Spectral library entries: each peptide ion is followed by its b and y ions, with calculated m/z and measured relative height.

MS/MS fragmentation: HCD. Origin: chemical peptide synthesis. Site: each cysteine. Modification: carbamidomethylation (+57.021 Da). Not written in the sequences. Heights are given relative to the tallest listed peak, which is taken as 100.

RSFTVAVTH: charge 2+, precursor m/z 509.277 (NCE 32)
156.077/100.0 <y1>
257.124/50.0 <y2>
331.685/3.0 <b6^2>
356.193/4.0 <y3>
427.230/4.0 <y4>
431.743/5.0 <b8^2>
492.257/5.0 <b4>
591.325/15.0 <b5>
662.362/41.0 <b6>
761.430/52.0 <b7>
862.478/51.0 <b8>

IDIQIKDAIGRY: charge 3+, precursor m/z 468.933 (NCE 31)
182.081/1.0 <y1>
229.118/27.0 <b2>
342.202/3.0 <b3>
395.204/20.0 <y3>
411.727/8.0 <y7^2>
468.269/7.0 <y8^2>
470.261/7.0 <b4>
508.288/12.0 <y4>
532.298/16.0 <y9^2>
579.325/19.0 <y5>
588.840/42.0 <y10^2>
646.354/100.0 <y11^2>
694.352/35.0 <y6>
822.447/35.0 <y7>
897.504/2.0 <b8>
935.531/23.0 <y8>
1063.589/5.0 <y9>

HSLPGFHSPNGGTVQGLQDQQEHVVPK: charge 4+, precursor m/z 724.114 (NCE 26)
147.113/6.0 <y1>
225.098/33.0 <b2>
244.166/100.0 <y2>
338.182/13.0 <b3>
343.234/18.0 <y3>
388.696/29.0 <b7^2>
432.212/57.0 <b8^2>
442.302/3.0 <y4>
525.255/10.0 <b16^3>
540.278/6.0 <y9^2>
579.361/5.0 <y5>
604.307/11.0 <y10^2>
639.325/11.0 <b6>
645.305/13.0 <b13^2>
677.680/19.0 <y19^3>
689.360/6.0 <y12^2>
694.839/17.0 <b14^2>
706.691/6.0 <y20^3>
708.404/5.0 <y6>
753.389/4.0 <y13^2>
758.868/17.0 <b15^2>
776.384/9.0 <b7>
787.379/36.0 <b16^2>
818.051/14.0 <b23^3>
836.462/5.0 <y7>
843.921/4.0 <b17^2>
851.074/33.0 <b24^3>
852.758/18.0 <y24^3>
863.416/17.0 <b8>
884.097/42.0 <b25^3>
890.453/11.0 <y25^3>
910.469/5.0 <y17^2>
965.464/11.0 <b19^2>
967.490/5.0 <y18^2>
1016.016/40.0 <y19^2>
1059.532/11.0 <y20^2>
1079.548/12.0 <y9>
1158.044/4.0 <b22^2>
1207.607/13.0 <y10>
1377.712/5.0 <y12>

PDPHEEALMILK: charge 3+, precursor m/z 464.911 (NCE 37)
104.051/43.0 <imm M>
147.113/100.0 <y1>
213.087/67.0 <b2>
224.103/23.0 <b4^2>
260.197/80.0 <y2>
288.624/22.0 <b5^2>
310.140/2.0 <b3>
353.146/28.0 <b6^2>
373.281/25.0 <y3>
388.664/63.0 <b7^2>
445.206/28.0 <b8^2>
447.199/36.0 <b4>
504.321/28.0 <y4>
542.297/34.0 <y9^2>
576.241/14.0 <b5>
590.823/11.0 <y10^2>
617.405/10.0 <y5>
688.443/15.0 <y6>
705.284/15.0 <b6>
776.321/49.0 <b7>
817.485/15.0 <y7>
889.405/62.0 <b8>
946.528/23.0 <y8>
1020.445/19.0 <b9>
1083.587/5.0 <y9>